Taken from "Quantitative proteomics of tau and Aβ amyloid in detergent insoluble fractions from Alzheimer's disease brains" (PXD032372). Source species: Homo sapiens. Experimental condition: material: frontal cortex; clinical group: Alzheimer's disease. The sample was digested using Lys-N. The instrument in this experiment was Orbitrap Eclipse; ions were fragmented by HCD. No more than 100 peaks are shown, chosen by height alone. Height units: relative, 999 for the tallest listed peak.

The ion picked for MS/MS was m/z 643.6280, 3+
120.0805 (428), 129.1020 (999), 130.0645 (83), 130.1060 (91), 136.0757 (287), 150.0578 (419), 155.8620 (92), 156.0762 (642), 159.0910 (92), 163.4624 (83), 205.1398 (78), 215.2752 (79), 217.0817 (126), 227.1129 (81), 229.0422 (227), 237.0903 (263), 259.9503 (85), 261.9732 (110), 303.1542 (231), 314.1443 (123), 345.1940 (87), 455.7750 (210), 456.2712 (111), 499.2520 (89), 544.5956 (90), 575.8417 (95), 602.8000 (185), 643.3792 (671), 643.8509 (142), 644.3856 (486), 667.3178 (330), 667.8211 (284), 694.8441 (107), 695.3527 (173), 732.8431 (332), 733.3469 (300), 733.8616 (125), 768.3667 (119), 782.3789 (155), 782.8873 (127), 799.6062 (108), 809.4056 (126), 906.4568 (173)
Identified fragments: 150.0578 y1, 237.0903 y2, 602.8000 b10++, 667.3178 b11++, 732.8431 b12++, 782.3789 b13++, 136.0757 Y immonium, 667.8211 b11++ isotope, 733.3469 b12++ isotope, 782.8873 b13++ isotope
Ranked matches:
1. KLAEQAERYDEMVESM, fairly confident, 90%
PTMs: none
Molecular formula: C80H129N21O30S2
Matched intensity: 29%
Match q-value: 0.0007
Source protein: 14-3-3 protein epsilon (YWHAE, P62258)
Observed mass: 1927.862 Da
Order taken from the database: K1-D10